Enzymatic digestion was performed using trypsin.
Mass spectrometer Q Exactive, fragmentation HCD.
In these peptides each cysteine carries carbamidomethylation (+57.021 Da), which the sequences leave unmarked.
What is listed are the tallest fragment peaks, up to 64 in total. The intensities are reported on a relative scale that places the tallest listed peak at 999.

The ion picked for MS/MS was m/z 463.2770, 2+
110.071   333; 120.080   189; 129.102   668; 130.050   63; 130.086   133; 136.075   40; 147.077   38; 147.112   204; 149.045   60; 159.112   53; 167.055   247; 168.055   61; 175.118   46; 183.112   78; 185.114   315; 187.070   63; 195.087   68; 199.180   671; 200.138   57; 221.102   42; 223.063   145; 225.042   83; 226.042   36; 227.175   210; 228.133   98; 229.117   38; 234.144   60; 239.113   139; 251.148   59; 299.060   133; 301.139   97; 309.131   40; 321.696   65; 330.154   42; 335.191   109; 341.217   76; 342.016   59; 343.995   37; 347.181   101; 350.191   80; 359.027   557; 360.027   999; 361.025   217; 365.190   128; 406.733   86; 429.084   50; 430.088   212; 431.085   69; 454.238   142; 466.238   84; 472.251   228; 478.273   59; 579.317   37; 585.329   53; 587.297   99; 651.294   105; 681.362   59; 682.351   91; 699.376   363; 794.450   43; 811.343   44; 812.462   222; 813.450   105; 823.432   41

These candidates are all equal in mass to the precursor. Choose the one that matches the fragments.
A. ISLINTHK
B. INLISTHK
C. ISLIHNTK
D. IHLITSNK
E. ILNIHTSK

E. b and y ions matched in the spectrum: 3 for A, 7 for B, 3 for C, 4 for D and 11 for E.

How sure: 0.99
Marked peaks: y1+ (147.11), y2+ (234.14), y3+ (335.19), y4+ (472.25), y5+ (585.33), y6+ (699.38), y6++ (350.19), y7+ (812.46), y7++ (406.73), b2+ (227.18), b3+ (341.22), y1-H2O+ (129.10), y1-NH3+ (130.09), y4-H2O+ (454.24), y6-H2O+ (681.36), y6-NH3+ (682.35), y7-H2O+ (794.45), a2+ (199.18), int NIH (365.19), int NIHT (466.24), int LNIH (478.27), H immonium (110.07)